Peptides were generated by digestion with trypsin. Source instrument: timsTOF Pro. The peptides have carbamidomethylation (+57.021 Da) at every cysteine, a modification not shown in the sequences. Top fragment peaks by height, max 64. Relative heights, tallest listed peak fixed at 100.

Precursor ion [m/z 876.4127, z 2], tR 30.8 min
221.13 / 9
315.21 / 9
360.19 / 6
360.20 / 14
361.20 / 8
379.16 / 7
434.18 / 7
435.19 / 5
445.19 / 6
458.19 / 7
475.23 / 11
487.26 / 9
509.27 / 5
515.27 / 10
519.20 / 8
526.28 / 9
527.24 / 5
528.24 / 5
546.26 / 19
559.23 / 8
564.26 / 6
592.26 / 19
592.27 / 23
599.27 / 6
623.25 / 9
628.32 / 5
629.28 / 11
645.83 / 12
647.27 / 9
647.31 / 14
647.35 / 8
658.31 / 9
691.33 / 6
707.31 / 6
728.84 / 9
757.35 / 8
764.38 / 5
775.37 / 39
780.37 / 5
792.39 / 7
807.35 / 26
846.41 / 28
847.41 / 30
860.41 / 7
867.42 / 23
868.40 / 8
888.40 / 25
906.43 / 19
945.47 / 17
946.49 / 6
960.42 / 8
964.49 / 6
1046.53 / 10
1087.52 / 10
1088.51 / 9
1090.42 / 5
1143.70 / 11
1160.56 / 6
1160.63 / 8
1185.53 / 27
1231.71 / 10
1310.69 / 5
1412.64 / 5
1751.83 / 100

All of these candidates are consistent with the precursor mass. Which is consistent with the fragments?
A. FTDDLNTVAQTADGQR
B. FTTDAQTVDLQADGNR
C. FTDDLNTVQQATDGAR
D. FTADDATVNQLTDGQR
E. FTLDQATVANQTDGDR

Final answer: A, FTDDLNTVAQTADGQR. Matched b and y ions: 12 for A, 0 for B, 7 for C, 3 for D and 0 for E.

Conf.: 99%
Peaks accounted for:
| m/z | ion |
|---|---|
| 221.13 | a2 |
| 360.20 | y3 |
| 458.19 | y4-NH3 |
| 475.23 | y4 |
| 546.26 | y5 |
| 564.26 | a5 |
| 592.26 | b5 |
| 628.32 | y12-H2O(2+) |
| 647.31 | y6 |
| 757.35 | y7-H2O |
| 775.37 | y7 |
| 807.35 | b7 |
| 846.41 | y8 |
| 867.42 | p-H2O(2+) |
| 888.40 | b8-H2O |
| 906.43 | b8 |
| 945.47 | y9 |
| 960.42 | b9-NH3 |
| 1046.53 | y10 |
| 1087.52 | b10-H2O |
| 1088.51 | b10-NH3 |
| 1160.56 | y11 |
| 1751.83 | p |